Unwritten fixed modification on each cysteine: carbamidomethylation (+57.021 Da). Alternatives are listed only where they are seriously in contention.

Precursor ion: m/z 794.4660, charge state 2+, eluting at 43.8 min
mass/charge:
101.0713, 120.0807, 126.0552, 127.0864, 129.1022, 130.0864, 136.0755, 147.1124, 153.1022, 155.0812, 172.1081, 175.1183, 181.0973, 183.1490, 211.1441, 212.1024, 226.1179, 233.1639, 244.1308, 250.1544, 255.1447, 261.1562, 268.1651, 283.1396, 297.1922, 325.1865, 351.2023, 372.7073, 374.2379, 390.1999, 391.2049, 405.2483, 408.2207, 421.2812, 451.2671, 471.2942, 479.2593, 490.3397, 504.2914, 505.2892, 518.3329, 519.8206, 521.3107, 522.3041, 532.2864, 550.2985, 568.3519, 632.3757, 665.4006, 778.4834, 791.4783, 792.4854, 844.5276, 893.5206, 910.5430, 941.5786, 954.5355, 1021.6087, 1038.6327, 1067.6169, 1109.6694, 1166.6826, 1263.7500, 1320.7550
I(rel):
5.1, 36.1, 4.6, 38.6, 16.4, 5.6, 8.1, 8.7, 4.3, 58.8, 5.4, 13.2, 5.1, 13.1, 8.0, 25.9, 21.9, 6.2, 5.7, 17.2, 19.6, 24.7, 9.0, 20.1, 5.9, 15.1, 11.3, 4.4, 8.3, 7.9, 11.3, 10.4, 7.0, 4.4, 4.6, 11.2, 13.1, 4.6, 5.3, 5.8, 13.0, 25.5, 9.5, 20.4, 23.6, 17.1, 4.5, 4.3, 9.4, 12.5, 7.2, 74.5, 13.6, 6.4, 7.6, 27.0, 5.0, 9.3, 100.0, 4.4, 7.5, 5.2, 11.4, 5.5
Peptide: GPLGPGAPPPLLFLNK
Match probability: 0.99
Lower-ranked matches: none close
PTMs: none | Formula: C77H122N18O18 | Mass error: -0.6 ppm | Cleavages seen: 13 of 15
Annotation: 120.0807: immonium F | 127.0864: a2 | 129.1022: y1-18 | 130.0864: y1-17 | 147.1124: y1 | 155.0812: b2 | 183.1490: int PL-28 | 211.1441: int PL | 212.1024: int GPG | 226.1179: int PGA | 244.1308: y2-17 | 250.1544: b3-18 | 261.1562: y2 | 268.1651: b3 | 283.1396: int GPGA | 297.1922: a4 | 325.1865: b4 | 374.2379: y3 | 405.2483: int PPPL | 421.2812: int PPLL | 451.2671: a6 | 471.2942: y8(2+) | 479.2593: b6 | 518.3329: int PPPLL | 519.8206: y9(2+) | 521.3107: y4 | 522.3041: a7 | 532.2864: b7-18 | 550.2985: b7 | 568.3519: int PPLLF | 632.3757: y12(2+) | 665.4006: int PPPLLF | 844.5276: y7 | 941.5786: y8 | 954.5355: b11 | 1021.6087: y9-17 | 1038.6327: y9 | 1067.6169: b12 | 1109.6694: y10 | 1166.6826: y11 | 1263.7500: y12 | 1320.7550: y13

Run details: Source species: Homo sapiens. Fragmentation | HCD.